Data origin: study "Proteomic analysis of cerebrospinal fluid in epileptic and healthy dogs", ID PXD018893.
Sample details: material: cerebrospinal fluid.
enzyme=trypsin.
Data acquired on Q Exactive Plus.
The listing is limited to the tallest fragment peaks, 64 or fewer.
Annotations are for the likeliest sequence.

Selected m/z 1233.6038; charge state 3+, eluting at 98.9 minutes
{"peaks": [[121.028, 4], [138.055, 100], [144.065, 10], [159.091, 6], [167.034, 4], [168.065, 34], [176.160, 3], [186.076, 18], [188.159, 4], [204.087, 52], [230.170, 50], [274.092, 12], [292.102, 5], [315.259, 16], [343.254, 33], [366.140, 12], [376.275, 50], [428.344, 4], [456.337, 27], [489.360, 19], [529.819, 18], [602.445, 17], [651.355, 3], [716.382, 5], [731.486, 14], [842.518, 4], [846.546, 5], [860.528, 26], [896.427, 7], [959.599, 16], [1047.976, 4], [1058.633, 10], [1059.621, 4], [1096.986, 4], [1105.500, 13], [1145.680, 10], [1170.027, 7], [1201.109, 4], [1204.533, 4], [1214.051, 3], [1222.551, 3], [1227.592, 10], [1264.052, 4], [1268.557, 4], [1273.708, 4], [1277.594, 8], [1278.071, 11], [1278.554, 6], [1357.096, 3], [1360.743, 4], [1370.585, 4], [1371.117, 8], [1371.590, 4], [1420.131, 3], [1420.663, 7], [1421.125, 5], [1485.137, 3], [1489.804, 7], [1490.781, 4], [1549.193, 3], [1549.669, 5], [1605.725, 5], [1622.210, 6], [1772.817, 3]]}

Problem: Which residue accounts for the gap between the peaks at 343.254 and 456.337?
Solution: They sit 113.083 apart, and that matches leucine or isoleucine (L/I) (residue mass 113.084).

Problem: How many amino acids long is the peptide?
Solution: It contains 27 residues.

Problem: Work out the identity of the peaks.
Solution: 159.091 (immonium W), 230.170 (cleaved tag), 315.259 (a1), 343.254 (b1), 376.275 (y1), 428.344 (a2), 456.337 (b2), 489.360 (y2), 529.819 (b7^2+), 602.445 (y3), 651.355 (b9^2+), 731.486 (y4), 842.518 (y5-18), 846.546 (b5), 860.528 (y5), 896.427 (b13^2+), 959.599 (y6), 1047.976 (b16^2+), 1058.633 (b7), 1096.986 (b17-17^2+), 1105.500 (b17^2+), 1145.680 (y7), 1170.027 (b18^2+), 1204.533 (b19-18^2+), 1227.592 (parent-18^3+), 1264.052 (y19^2+), 1268.557 (b20-18^2+), 1277.594 (b20^2+), 1360.743 (y9), 1370.585 (b21^2+), 1420.131 (b22^2+), 1489.804 (y10), 1549.193 (b24^2+), 1605.725 (b25^2+), 1622.210 (y25^2+)

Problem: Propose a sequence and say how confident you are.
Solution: (+229.16)-ILPHRPDNEESC(+57.02)NSSEDESQWVEELIK(+229.16) (firm, 99%)

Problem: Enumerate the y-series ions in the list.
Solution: y1, y2, y3, y4, y5, y6, y7, y9, y10, y19 and y25.

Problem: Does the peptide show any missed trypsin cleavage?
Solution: Missed cleavages: none.

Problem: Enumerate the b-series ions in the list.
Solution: b1, b2, b5, b7, b9, b13, b16, b17, b18, b20, b21, b22, b24 and b25.

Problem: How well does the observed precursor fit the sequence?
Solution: Using the theoretical m/z of 1233.6051, one obtains an error of -1.1 ppm.